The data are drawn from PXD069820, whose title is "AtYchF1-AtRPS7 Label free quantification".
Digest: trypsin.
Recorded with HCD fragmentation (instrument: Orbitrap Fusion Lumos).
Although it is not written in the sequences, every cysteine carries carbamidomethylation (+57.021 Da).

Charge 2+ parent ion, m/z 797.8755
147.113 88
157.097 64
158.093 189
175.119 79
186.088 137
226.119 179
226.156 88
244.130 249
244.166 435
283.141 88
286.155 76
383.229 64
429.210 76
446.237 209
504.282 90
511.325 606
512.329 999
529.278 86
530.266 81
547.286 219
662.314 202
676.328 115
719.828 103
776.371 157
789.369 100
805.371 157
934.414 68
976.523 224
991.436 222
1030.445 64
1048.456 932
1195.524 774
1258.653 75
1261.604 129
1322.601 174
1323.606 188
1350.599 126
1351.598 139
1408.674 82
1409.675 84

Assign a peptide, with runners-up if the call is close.
[+43.0058]-LDKFGGEEETPSSR
Confidence: highly likely

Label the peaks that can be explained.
[(157.097, "b1"), (158.093, "y1-NH3"), (175.119, "y1"), (244.130, "a2"), (429.210, "y4-NH3"), (446.237, "y4"), (529.278, "b4-H2O"), (530.266, "b4-NH3"), (547.286, "b4"), (662.314, "y12 2+"), (676.328, "y6"), (719.828, "y13 2+"), (805.371, "y7"), (934.414, "y8"), (991.436, "y9"), (1030.445, "b9-H2O"), (1048.456, "b9"), (1195.524, "y11")]

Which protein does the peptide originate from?
Thiohydroximate-O-sulfate sulfur/sulfate-lyase (nitrile-forming) NSP1 (NSP1, Q9SDM9), residues 417 to 430; the same sequence is also encoded elsewhere (other genes: 5).

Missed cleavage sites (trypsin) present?
1, C-terminal to K3.

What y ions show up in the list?
y1, y4, y6, y7, y8, y9, y11, y12 and y13.